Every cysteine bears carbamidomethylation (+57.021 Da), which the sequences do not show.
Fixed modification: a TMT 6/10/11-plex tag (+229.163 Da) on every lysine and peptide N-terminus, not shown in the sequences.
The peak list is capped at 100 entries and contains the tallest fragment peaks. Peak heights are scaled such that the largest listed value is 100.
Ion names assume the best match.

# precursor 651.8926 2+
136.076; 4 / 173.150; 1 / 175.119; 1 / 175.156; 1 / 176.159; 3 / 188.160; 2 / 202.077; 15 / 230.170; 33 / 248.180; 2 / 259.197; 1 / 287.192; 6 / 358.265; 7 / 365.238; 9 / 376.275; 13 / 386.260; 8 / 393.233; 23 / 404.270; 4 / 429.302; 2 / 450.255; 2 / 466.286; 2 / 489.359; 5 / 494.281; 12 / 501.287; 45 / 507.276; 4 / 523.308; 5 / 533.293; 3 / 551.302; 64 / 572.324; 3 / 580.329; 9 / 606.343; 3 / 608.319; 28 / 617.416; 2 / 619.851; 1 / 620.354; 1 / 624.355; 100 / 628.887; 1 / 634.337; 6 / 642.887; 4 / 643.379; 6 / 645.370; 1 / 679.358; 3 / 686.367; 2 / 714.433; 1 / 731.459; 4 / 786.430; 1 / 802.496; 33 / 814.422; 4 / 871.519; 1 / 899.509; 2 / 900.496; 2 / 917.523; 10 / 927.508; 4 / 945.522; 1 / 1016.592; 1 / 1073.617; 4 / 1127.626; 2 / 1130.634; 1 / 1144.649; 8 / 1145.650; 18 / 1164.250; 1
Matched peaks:
  501.287 b3
  802.496 y5
  230.170 cleaved tag
  376.275 y1
  917.523 y6
  386.260 b2
  358.265 a2
  287.192 b1
  643.379 precursor-NH3²⁺
  489.359 y2
  814.422 b6
  731.459 y4
  642.887 precursor-H2O²⁺
  927.508 b7
  572.324 b4
  617.416 y3
  686.367 b5
  900.496 y6-NH3
  899.509 a7
  1016.592 y7
  714.433 y4-NH3
  259.197 a1
  786.430 a6
Proposed sequence: GVN(+0.98)ANQLK
Confidence in the match: 0.99
Other possibilities: none in contention
Formula: C51[13C]8H101N13[15N]2O17; Error: -0.2 ppm; Matched intensity: 36%; Bonds covered: 7 of 7; Protein match: OmpA family protein (EU348_11990, A0A411DNB2); Neutral mass: 1301.771 Da

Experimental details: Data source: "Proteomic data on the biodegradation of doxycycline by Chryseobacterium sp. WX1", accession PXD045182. In terms of species, the sample is from Chryseobacterium sp. P567. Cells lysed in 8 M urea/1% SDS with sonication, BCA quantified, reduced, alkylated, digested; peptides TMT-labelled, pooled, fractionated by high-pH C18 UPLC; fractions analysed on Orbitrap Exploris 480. Recorded for this sample: strain: WX1; material: cells; time: 24 h; medium: doxycycline degradation medium. Protease: trypsin. Fragmentation was carried out by HCD, with Orbitrap Exploris 480 as the instrument.